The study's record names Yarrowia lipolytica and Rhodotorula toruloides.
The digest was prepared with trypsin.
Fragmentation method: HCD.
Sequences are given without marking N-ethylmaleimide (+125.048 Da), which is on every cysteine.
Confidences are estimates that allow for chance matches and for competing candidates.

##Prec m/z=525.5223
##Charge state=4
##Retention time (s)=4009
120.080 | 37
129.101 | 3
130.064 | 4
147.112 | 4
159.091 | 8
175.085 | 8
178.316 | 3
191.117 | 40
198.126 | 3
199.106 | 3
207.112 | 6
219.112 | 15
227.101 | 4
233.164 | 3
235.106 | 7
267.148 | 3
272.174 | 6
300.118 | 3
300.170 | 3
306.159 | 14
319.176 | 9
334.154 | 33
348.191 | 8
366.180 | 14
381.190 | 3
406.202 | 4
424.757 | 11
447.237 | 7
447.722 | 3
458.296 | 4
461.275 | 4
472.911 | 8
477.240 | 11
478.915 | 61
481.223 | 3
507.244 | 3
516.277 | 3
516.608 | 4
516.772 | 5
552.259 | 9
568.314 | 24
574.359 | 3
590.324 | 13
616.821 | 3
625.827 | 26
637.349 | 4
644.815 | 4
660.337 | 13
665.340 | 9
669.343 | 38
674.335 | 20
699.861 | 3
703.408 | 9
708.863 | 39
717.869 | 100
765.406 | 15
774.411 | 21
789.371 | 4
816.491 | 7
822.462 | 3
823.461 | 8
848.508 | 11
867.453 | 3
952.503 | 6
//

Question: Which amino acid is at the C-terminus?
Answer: Lysine, written K.

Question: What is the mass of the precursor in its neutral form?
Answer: 2098.060 Da = 4 × (m/z − 1.00728).

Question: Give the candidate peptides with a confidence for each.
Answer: AFFWLPSDGTEPHRPTIK - 0.99

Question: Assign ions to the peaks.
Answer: 147.112 (y1), 458.296 (y4), 848.508 (y7), 424.757 (y7(2+)), 568.314 (y10(2+)), 625.827 (y11(2+)), 669.343 (y12(2+)), 717.869 (y13(2+)), 478.915 (y13(3+)), 774.411 (y14(2+)), 516.608 (y14(3+)), 867.453 (y15(2+)), 219.112 (b2), 366.180 (b3), 552.259 (b4), 665.340 (b5), 129.101 (y1-H2O), 616.821 (y11-H2O(2+)), 660.337 (y12-H2O(2+)), 708.863 (y13-H2O(2+)), 765.406 (y14-H2O(2+)), 191.117 (a2), 637.349 (a5), 199.106 (internal PT), 227.101 (internal EP), 272.174 (internal WL-CO), 300.118 (internal PSD), 300.170 (internal WL), 306.159 (internal FW-CO), 334.154 (internal FW), 447.237 (internal FWL), 481.223 (internal FFW), 120.080 (imm. F), 159.091 (imm. W)
Another precursor seems to contribute: SFLLLASGSR [z=2] - 235.106 (b2), 348.191 (b3), 406.202 (y4), 461.275 (b4), 477.240 (y5), 574.359 (b5), 590.324 (y6), 703.408 (y7), 816.491 (y8)